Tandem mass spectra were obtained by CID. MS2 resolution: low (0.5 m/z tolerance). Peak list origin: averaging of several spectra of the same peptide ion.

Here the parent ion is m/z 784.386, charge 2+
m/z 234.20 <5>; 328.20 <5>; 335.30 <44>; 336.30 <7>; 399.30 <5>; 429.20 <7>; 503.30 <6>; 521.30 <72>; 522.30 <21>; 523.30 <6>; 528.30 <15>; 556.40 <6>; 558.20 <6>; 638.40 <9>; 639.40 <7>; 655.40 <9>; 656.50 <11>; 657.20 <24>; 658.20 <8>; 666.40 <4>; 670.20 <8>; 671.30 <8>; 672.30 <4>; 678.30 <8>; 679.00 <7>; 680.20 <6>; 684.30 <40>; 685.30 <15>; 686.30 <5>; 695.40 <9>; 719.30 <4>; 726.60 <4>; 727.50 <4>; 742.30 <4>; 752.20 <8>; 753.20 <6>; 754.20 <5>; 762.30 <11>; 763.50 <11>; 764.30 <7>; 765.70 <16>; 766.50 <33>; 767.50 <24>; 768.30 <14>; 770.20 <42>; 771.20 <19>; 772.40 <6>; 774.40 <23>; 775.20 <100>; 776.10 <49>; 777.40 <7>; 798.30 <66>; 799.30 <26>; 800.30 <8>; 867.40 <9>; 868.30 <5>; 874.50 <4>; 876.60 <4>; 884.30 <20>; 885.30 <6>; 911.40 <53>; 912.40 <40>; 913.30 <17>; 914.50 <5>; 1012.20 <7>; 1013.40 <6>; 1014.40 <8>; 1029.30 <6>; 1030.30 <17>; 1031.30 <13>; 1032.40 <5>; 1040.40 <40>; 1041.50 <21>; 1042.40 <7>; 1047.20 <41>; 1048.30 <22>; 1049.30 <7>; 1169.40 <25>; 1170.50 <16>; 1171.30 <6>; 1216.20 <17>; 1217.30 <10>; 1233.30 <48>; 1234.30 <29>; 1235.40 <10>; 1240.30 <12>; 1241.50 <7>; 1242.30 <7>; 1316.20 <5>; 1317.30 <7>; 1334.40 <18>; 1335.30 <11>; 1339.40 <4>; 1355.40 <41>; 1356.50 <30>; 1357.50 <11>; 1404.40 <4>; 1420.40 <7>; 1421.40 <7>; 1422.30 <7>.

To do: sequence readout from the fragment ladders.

The precursor sits at m/z 784.386 with charge 2+, so the neutral mass is 1566.757 Da.

y series read C-terminus first; origin at water plus a proton (19.018):
y2 234.20: +215.18 = tentatively K/Q + S, or N + T, order unknown
y3 335.30: +101.10 = T
y4 521.30: +186.00 = W
y5 684.30: +163.00 = Y
y6 798.30: +114.00 = N
y7 911.40: +113.10 = L/I
y8 1040.40: +129.00 = E
y9 1169.40: +129.00 = E
y10 1240.30: +70.90 = A
y11 1355.40: +115.10 = D
MH+ - last y ion: 212.36 = tentatively D + P, or L/I + V, order unknown

In the b series, reading runs from the N-terminus and begins at a proton (1.007):
b 328.20: +327.19 = an unread stretch
b 399.30: +71.10 = A
b 528.30: +129.00 = E
b 657.20: +128.90 = E
b 770.20: +113.00 = L/I
b 884.30: +114.10 = N
b 1047.20: +162.90 = Y
b 1233.30: +186.10 = W
b 1334.40: +101.10 = T
Taking water and the last b ion from MH+ leaves 215.35 = tentatively K/Q + S, or N + T, order unknown

Together the steps give (212.36 Da)DAEELNYWT(215.18 Da), with each open stretch written as its mass. I and L are not distinguished.

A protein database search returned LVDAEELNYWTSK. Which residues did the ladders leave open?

212.36: LV, 212.152 by calculation
215.18: SK, 215.127 by calculation
The whole peptide comes to 1566.757 Da, against 1566.757 measured.

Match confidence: near certain, 99%
Explained peaks: 775.20 = prec-H2O²⁺, 521.30 = y4, 798.30 = y6, 911.40 = y7, 1233.30 = b10, 335.30 = y3, 770.20 = b7, 1047.20 = b9, 1355.40 = y11, 1040.40 = y8, 912.40 = y7 M+1, 684.30 = y5, 1356.50 = y11 M+1, 1234.30 = b10 M+1, 799.30 = y6 M+1, 1169.40 = y9, 657.20 = b6, 1048.30 = b9 M+1, 1041.50 = y8 M+1, 522.30 = y4 M+1, 884.30 = b8, 771.20 = b7 M+1, 1334.40 = b11, 1030.30 = b9-NH3, 1170.50 = y9 M+1, 685.30 = y5 M+1, 528.30 = b5, 1031.30 = b9-NH3 M+1, 1240.30 = y10, 1335.30 = b11 M+1, 867.40 = b8-NH3, 678.30 = y11²⁺, 658.20 = b6 M+1, 752.20 = b7-H2O, 1241.50 = y10 M+1, 503.30 = y4-H2O, 1029.30 = b9-H2O, 885.30 = b8 M+1, 328.20 = b3, 234.20 = y2, 399.30 = b4, 868.30 = b8-NH3 M+1, 1404.40 = b12-NH3, 742.30 = a7